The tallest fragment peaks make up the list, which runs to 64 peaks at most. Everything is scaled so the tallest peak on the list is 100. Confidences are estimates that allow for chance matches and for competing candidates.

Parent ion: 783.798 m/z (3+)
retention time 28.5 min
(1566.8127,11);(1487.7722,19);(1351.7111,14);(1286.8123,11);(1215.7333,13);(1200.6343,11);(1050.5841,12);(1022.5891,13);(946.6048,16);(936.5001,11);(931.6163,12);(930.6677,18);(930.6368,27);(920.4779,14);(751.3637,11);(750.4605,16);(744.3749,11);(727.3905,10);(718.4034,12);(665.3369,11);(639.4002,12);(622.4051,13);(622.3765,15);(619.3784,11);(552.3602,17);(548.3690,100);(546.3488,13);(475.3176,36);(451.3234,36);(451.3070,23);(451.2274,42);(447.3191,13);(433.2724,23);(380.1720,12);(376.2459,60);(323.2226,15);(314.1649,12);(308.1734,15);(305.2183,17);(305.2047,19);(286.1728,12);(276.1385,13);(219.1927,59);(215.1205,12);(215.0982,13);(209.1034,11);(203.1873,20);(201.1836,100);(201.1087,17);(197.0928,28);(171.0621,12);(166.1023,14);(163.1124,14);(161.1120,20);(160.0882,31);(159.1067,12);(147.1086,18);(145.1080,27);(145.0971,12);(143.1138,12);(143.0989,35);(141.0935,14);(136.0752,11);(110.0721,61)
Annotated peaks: 376.25 = b1 | 475.32 = b2 | 930.64 = y5 | 622.38 = b3 | 447.32 = a2 | 1286.81 = y8
Likeliest peptide: (+304.21)-AVFQANQENLPILK(+304.21)R (confidence 90%)
PTMs: an iTRAQ 8-plex tag on the N-terminus and an iTRAQ 8-plex tag on K14; Chemical formula: C92[13C]14H177N29[15N]2O28; Monoisotopic mass: 2348.3790 Da; Intensity explained: 12%; Bonds covered: 5 of 14; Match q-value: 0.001; Protein match: Sodium/potassium-transporting ATPase subunit alpha-1 (Atp1a1, Q8VDN2); Residues: 431-445; Organism: Mus musculus; Measured neutral mass: 2348.372 Da; Order not shown by the fragments: Q4-Q7, E8-L10, P11-R15

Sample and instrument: The sample was taken from Mus musculus. The peptides come from proteins digested with trypsin. MS instrument: TripleTOF 5600.